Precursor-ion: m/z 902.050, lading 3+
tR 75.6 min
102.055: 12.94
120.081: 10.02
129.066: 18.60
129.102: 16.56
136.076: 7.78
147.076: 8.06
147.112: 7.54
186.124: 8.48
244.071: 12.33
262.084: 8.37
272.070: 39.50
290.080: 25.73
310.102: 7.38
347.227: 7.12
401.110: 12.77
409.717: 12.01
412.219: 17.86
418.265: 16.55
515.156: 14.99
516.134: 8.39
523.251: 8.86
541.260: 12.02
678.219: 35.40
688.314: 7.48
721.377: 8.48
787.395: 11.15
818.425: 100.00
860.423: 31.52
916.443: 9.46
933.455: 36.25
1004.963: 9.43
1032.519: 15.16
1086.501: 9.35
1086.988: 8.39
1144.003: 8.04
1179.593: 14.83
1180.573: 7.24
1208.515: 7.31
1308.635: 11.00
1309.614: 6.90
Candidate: EC[+71.0371]DNYC[+57.0215]EPEGKEFVDPSTDATVK
Match probability: 70%
Other contenders: another sequence or form [30%]
Fragment ions: 102.055 a1 | 120.081 imm(F) | 129.102 y1-H2O | 136.076 imm(Y) | 147.112 y1 | 186.124 int. GK | 262.084 int. C[+71.0371]D-CO | 290.080 int. C[+71.0371]D | 347.227 y3 | 401.110 b3-H2O | 409.717 y8++ | 412.219 int. PEGK | 418.265 y4 | 515.156 b4-H2O | 516.134 b4-NH3 | 541.260 int. PEGKE | 678.219 b5-H2O | 721.377 y7 | 818.425 y8 | 860.423 y16++ | 933.455 y9 | 1004.963 y18++ | 1032.519 y10 | 1086.501 y19++ | 1179.593 y11 | 1308.635 y12

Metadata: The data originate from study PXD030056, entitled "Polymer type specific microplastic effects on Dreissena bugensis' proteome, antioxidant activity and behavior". The sample was prepared from Dreissena rostriformis bugensis. The sample: material: digestive gland. Protease: trypsin. Note that the instrument was Q Exactive HF-X.